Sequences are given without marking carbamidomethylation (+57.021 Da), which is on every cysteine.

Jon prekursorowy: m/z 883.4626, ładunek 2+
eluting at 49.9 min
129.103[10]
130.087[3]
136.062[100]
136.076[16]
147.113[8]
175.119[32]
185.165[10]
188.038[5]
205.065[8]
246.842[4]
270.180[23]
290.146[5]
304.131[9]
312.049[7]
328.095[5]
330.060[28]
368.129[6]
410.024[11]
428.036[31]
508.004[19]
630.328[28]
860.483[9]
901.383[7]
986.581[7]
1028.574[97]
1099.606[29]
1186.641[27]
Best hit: IVGM(+15.99)YSAPAGSTVLIDR
P(correct): 0.90
Modifications: oxidation on M4; Elemental formula: C77H128N20O25S; Calculated monoisotopic mass: 1764.9080 Da; Backbone bonds with an ion: 7 of 16; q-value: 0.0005; Order not fixed by the main ion series: I1-G3, M4-Y5, P8-A9, G10-I15
Peaks accounted for: y1 (175.119), y2 (290.146), y8 (860.483), y10 (1028.574), y11 (1099.606), y12 (1186.641), b3 (270.180), a2 (185.165), GM(+15.99) internal (205.065), VGM(+15.99) internal (304.131), GM(+15.99)Y internal (368.129), immonium Y (136.076)

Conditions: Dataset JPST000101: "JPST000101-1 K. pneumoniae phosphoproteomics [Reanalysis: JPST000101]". The sample material stems from Klebsiella pneumoniae. Recorded for this sample: extract: phosphopeptide enrichment. The digesting enzyme was trypsin. Run on TripleTOF 5600.